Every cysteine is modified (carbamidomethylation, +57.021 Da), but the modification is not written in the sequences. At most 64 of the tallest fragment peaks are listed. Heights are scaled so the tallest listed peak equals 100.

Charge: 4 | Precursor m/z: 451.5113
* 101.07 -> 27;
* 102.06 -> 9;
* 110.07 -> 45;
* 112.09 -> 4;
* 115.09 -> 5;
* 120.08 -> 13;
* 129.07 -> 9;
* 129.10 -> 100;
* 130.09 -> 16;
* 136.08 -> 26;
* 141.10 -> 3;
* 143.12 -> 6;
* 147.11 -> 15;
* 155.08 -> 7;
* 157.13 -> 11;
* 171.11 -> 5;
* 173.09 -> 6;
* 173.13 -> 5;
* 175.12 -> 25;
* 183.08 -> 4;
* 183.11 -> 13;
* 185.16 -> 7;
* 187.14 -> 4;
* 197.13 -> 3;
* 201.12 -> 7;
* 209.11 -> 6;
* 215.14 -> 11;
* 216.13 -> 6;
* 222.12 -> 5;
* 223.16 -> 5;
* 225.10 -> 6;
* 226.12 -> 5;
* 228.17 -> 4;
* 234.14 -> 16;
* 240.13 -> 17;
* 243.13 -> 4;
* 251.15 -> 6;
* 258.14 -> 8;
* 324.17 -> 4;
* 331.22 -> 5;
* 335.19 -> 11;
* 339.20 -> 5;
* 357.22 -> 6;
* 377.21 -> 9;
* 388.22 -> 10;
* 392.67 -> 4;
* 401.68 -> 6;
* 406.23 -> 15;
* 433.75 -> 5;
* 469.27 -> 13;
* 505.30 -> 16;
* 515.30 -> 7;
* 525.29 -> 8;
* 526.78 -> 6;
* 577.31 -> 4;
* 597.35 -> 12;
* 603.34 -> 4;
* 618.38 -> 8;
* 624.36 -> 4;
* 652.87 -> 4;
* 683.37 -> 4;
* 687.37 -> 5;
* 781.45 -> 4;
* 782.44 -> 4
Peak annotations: 147.11 is y1, 234.14 is y2, 335.19 is y3, 406.23 is y4, 505.30 is y5, 618.38 is y6, 603.34 is y11++, 652.87 is y12++, 129.07 is b2, 129.10 is y1-H2O, 130.09 is y1-NH3, 216.13 is y2-H2O, 388.22 is y4-H2O, 101.07 is a2, 339.20 is internal EKV-H2O, 357.22 is internal EKV, 102.06 is E immonium
Top hit: GAIEKVKESDKLVATSK - confident, 99%
Elemental formula: C78H139N21O27 | Mass error: +0.6 ppm | Backbone bonds with an ion: 9 of 16 | Organism: Homo sapiens | Measured neutral mass: 1802.016 Da

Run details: The biological material was derived from Homo sapiens. The sample: material: fibroblast cells; treatment: interleukin 1-beta; extract: nuclear protein fraction; method: data-dependent LC-MS/MS, Q Exactive, label-free. Digestion was done with trypsin. These are HCD spectra.